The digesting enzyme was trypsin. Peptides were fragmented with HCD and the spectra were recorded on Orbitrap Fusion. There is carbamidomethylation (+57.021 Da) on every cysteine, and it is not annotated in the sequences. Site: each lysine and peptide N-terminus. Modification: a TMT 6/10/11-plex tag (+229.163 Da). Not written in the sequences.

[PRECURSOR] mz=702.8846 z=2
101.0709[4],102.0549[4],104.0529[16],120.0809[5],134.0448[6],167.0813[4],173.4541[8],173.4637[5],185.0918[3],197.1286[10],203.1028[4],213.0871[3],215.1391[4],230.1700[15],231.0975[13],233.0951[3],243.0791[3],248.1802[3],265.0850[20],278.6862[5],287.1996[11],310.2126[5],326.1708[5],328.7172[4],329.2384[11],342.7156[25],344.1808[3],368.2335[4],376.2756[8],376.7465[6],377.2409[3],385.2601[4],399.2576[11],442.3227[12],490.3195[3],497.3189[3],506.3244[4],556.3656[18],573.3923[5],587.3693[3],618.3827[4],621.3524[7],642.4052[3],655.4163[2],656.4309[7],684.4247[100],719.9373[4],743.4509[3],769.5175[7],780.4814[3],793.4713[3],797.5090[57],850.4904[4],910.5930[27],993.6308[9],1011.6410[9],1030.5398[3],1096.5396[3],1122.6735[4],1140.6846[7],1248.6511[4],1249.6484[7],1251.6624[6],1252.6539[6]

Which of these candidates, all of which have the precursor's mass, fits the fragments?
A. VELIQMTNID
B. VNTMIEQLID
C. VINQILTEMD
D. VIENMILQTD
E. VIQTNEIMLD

VINQILTEMD, listed as C.

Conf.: very high, 99%
Assigned peaks: 134.0448 [y1], 265.0850 [y2], 329.2384 [b1], 442.3227 [b2], 556.3656 [b3], 684.4247 [b4], 797.5090 [b5], 910.5930 [b6], 1011.6410 [b7], 1140.6846 [b8], 780.4814 [b5-NH3], 993.6308 [b7-H2O], 1122.6735 [b8-H2O], 656.4309 [a4], 769.5175 [a5], 197.1286 [int. LT-H2O], 203.1028 [int. TE-CO], 213.0871 [int. TE-H2O], 215.1391 [int. LT], 231.0975 [int. TE], 326.1708 [int. LTE-H2O], 344.1808 [int. LTE], 101.0709 [Imm-Q], 102.0549 [Imm-E], 104.0529 [Imm-M], 230.1700 [cleaved tag]